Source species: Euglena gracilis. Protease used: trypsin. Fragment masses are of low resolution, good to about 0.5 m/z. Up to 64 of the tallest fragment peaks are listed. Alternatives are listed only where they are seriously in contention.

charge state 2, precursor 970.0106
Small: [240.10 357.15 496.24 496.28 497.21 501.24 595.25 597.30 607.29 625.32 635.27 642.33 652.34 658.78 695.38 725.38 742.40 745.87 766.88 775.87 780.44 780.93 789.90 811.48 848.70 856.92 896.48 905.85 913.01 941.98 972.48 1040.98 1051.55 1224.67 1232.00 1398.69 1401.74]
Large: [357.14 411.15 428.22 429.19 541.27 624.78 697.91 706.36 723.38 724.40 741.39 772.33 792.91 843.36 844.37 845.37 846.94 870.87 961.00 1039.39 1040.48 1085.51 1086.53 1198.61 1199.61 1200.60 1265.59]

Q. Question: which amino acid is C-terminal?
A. That is glutamate (E).

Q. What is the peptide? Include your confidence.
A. INEALTVLK(gg)AHEGSLTE
Conf.: very strong

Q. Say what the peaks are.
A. 1085.51: y9, 541.27: b5, 357.14: b3, 843.36: y8, 961.00: precursor-H2O^2, 411.15: b4-NH3, 1198.61: y10, 1199.61: y10 iso1, 772.33: y7, 844.37: y8 iso1, 723.38: b7-H2O, 428.22: b4, 1086.53: y9 iso1, 741.39: b7, 896.48: b16^2, 745.87: b13^2, 1398.69: y12, 625.32: b6-NH3, 642.33: b6, 635.27: y6

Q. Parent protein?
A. Polyadenylate-binding protein (PABP1D, A0AA51UD16), residues 599 to 615.

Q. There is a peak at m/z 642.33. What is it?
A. The identity of the m/z 642.33 peak is b6: the first 6 residues (INEALT), charge 1+.

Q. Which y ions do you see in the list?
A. y6, y7, y8, y9, y10 and y12.

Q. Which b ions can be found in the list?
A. b3, b4, b5, b6, b7, b13 and b16.